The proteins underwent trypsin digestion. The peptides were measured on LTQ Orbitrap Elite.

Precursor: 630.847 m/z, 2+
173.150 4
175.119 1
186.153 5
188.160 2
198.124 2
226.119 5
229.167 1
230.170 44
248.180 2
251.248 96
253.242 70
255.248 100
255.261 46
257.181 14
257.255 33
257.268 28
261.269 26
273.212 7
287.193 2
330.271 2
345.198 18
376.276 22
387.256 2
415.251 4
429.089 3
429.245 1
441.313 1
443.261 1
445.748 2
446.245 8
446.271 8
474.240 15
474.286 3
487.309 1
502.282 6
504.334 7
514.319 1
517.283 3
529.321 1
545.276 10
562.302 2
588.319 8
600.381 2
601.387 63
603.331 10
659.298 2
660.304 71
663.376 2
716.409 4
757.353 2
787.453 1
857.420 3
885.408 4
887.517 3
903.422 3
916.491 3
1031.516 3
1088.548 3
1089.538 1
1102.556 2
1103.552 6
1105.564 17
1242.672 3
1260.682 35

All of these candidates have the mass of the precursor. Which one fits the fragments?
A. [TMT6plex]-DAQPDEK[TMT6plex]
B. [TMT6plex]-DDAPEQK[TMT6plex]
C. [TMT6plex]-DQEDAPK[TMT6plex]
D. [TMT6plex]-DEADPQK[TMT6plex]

Answer: D ([TMT6plex]-DEADPQK[TMT6plex]).

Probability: 99%
Interpreted peaks: y1 at 376.276 | y2 at 504.334 | y3 at 601.387 | y4 at 716.409 | y5 at 787.453 | y6 at 916.491 | b1 at 345.198 | b2 at 474.240 | b3 at 545.276 | b4 at 660.304 | b5 at 757.353 | b6 at 885.408 | y2-NH3 at 487.309 | a2 at 446.245 | a3 at 517.283 | a6 at 857.420 | parent at 1260.682 | tag ion at 230.170